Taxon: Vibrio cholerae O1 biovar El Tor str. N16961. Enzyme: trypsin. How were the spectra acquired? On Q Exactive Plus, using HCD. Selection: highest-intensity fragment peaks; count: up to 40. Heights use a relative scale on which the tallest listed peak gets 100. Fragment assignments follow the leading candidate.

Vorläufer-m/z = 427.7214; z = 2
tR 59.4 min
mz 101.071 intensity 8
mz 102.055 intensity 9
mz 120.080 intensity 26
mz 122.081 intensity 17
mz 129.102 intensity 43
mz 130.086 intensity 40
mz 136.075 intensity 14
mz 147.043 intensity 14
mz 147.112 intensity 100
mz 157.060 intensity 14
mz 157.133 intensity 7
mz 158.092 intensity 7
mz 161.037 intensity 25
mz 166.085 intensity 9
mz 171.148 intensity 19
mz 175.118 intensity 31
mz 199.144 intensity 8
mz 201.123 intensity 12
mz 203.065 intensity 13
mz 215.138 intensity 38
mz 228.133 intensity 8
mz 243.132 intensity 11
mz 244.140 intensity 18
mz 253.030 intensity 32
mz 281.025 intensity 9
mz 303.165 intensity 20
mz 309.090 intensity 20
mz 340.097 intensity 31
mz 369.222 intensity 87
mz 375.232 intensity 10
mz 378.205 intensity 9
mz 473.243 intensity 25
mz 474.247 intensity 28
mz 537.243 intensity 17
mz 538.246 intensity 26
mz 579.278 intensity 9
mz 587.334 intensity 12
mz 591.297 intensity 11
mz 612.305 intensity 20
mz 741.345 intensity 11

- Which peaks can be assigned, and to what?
  y1 +R (175.12), y3 +PP (369.22), y5 +QD (612.31), y6 +E (741.35), b2 +LE (243.13), y1-17 (158.09), a2 (215.14), imm Q (101.07), imm E (102.06)

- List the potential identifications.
  LEQDPPR 95%

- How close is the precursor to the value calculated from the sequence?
  The calculated m/z equals 427.7220; accordingly, the error equals -1.3 ppm.

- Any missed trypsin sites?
  It has none.